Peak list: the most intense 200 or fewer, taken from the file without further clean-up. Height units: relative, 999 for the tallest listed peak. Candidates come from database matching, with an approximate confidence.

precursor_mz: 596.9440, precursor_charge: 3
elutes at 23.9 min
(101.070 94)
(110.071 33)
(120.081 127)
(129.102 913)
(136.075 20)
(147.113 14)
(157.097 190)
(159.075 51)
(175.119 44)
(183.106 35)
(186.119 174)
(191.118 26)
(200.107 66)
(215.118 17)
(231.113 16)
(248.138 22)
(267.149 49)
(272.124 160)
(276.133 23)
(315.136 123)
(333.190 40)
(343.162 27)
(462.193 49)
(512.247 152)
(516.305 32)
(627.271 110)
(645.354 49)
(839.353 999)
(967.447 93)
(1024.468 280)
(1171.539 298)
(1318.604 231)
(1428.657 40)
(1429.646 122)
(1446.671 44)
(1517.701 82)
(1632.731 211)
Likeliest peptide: GVDAQFFGKPDDYSSR
Probability correct: 99%
Modifications: none
Chemical formula: C79H113N21O27
Theoretical neutral mass: 1787.8115 Da
Bonds covered: 11 of 15
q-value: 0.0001
Measured neutral mass: 1787.810 Da
Residues whose order the peaks leave open: G1-V2, P10-D11, Y13-S15
Ions assigned: imm. Q 101.070 | imm. F 120.081 | a2+ 129.102 | imm. Y 136.075 | b2+ 157.097 | y1+ 175.119 | QF-CO internal 248.138 | b3+ 272.124 | QF internal 276.133 | FGK internal 333.190 | b4+ 343.162 | y4+ 512.247 | y5+ 627.271 | y7+ 839.353 | y8+ 967.447 | y9+ 1024.468 | y10+ 1171.539 | y11+ 1318.604 | y12-H2O+ 1428.657 | y12-NH3+ 1429.646 | y12+ 1446.671 | y13+ 1517.701 | y14+ 1632.731

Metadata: The digesting enzyme was trypsin.